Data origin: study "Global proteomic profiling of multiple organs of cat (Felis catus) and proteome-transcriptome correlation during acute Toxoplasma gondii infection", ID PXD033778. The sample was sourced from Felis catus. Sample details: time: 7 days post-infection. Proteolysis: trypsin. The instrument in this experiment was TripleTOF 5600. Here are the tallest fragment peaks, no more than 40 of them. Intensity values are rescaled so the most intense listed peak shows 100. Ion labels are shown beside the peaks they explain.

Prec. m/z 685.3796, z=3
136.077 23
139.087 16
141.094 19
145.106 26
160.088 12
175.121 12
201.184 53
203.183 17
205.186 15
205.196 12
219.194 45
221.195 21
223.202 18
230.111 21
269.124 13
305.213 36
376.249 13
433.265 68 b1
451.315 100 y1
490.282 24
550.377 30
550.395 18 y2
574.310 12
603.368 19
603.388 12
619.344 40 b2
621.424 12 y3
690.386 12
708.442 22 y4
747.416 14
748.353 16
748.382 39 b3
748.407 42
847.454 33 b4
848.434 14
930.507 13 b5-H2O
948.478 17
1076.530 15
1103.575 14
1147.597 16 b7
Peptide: [iTRAQ8plex]-QWEVTQAAQSAVK[iTRAQ8plex]
How sure: 0.99
Mods: an iTRAQ 8-plex tag on the N-terminus and an iTRAQ 8-plex tag on K13
Chemical formula: C77[13C]14H148N24[15N]2O27
Calculated mass: 2053.1418 Da
Error: -12.1 ppm
Bonds covered: 9 of 12
From protein: FYVE and coiled-coil domain containing 1 (FYCO1, A0ABI7Z9W9)
Location: 301-313
Organism: Felis catus
Order not shown by the fragments: T5-A7, A8-Q9